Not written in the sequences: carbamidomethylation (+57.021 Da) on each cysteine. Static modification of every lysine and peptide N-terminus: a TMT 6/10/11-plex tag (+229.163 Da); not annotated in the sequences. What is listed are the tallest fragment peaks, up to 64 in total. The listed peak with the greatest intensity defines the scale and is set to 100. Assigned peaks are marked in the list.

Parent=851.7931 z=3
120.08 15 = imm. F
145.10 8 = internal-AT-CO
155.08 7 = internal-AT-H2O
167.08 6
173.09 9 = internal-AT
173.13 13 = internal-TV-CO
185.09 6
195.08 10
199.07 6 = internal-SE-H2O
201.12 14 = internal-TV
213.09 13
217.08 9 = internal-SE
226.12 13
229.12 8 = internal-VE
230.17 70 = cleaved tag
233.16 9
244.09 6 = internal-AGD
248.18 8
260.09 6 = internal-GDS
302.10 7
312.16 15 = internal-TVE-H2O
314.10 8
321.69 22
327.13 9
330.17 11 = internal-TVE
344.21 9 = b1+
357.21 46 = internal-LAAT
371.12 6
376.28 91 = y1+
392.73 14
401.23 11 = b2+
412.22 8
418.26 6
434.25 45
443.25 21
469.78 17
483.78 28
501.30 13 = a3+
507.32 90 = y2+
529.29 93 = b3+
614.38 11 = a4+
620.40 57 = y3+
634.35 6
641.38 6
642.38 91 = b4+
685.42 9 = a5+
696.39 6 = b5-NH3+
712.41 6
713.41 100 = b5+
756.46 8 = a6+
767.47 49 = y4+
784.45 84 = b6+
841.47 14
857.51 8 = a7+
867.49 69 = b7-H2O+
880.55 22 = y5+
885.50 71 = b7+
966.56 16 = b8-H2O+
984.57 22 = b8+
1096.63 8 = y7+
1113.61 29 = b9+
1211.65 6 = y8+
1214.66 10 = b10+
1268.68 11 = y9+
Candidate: NGQLAATVETAGDSELFLMK
Est. probability: 99%
Modified residues: only the fixed ones | Molecular formula: C106[13C]8H187N25[15N]2O36S | Bond coverage: 18 of 19 | Measured neutral mass: 2552.357 Da | Order taken from the database: S14-E15

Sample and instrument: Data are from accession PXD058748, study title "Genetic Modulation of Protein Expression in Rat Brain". The sample comes from Rattus norvegicus. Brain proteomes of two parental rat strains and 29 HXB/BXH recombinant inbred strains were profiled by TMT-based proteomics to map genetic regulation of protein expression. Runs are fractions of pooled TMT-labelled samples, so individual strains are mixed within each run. Sample details: material: whole brain. The proteins underwent trypsin digestion. MS/MS on Orbitrap Fusion, fragmentation by HCD.